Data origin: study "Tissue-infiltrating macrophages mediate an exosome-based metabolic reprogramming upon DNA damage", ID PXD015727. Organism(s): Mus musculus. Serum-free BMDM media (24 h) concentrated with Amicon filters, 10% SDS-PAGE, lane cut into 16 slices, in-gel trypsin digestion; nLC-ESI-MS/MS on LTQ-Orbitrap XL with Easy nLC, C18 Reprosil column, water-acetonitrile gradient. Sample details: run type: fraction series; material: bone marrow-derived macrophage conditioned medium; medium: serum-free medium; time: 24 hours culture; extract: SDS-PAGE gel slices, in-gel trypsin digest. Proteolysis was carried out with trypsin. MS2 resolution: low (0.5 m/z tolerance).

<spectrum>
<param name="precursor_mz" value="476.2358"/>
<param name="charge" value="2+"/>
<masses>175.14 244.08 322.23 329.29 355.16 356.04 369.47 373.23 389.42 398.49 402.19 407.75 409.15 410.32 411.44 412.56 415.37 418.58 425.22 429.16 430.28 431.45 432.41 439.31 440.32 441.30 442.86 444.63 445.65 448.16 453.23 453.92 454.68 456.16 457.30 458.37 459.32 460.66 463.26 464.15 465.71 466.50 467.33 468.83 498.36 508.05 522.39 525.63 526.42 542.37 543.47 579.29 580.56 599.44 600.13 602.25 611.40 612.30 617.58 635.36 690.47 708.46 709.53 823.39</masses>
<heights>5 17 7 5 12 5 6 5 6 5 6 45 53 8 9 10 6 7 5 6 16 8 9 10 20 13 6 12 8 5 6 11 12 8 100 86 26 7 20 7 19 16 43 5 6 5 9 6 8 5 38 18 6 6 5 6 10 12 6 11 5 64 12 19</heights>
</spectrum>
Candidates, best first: {"[Carbamidomethyl]-ADEGISFR": "more likely than not, 75%", "another sequence or form": "less likely, 25%"}
Neutral mass: 950.457 Da
Annotation: 175.14 [y1] | 244.08 [b2] | 322.23 [y2] | 355.16 [b3-H2O] | 373.23 [b3] | 402.19 [a4] | 409.15 [y3] | 410.32 [y3 iso1] | 430.28 [b4] | 467.33 [precursor-H2O 2+] | 522.39 [y4] | 543.47 [b5] | 579.29 [y5] | 612.30 [b6-H2O] | 690.47 [y6-H2O] | 708.46 [y6] | 709.53 [y6 iso1] | 823.39 [y7]